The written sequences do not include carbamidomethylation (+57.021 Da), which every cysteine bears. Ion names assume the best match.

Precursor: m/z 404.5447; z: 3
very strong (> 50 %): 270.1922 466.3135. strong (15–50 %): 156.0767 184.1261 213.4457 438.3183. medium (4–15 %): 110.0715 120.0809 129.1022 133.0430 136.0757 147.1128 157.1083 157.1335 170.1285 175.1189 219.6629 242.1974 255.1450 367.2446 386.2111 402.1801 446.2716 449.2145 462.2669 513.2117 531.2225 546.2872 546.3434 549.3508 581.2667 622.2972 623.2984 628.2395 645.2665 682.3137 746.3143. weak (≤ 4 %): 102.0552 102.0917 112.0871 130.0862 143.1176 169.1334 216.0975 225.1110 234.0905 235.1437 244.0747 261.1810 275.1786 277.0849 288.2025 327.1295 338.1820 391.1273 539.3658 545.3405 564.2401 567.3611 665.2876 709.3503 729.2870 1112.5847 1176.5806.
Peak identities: 156.0767 [y1 +H], 255.1450 [y2 +V], 402.1801 [y3 +M(+15.99)], 531.2225 [y4 +E], 645.2665 [y5 +N], 746.3143 [y6 +T], 270.1922 [b2 +RL], 367.2446 [b3 +P], 184.1261 [b3++], 466.3135 [b4 +V], 567.3611 [b5 +T], 338.1820 [y3-CH4SO], 513.2117 [y4-H2O], 581.2667 [y5-CH4SO], 628.2395 [y5-NH3], 682.3137 [y6-CH4SO], 729.2870 [y6-NH3], 175.1189 [b3-H2O++], 549.3508 [b5-H2O], 275.1786 [b5-H2O++], 242.1974 [a2], 438.3183 [a4], 539.3658 [a5], 216.0975 [internal TN], 277.0849 [internal EM(+15.99)], 391.1273 [internal NEM(+15.99)], 102.0552 [E immonium], 110.0715 [H immonium], 112.0871 [R-NH3 immonium]
Peptide candidates:
1. RLPVTNEM(+15.99)VH (prob. 99%)
Molecular formula: C51H86N16O16S; Error: -0.5 ppm; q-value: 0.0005; Protein match: Dynamin-1-like protein (DNM1L, O00429); Position in protein: 475-484; Order not fixed by the main ion series: R1-L2

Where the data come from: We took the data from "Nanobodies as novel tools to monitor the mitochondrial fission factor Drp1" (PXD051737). Species: Homo sapiens. The sample: strain: U2OS; material: cell lysate pull-down (bound fraction); extract: nanotrap immunoprecipitation. The protease here was trypsin. Spectra from Q Exactive HF. Fragment m/z values are singly charged equivalents where a charge could be assigned, and as recorded otherwise.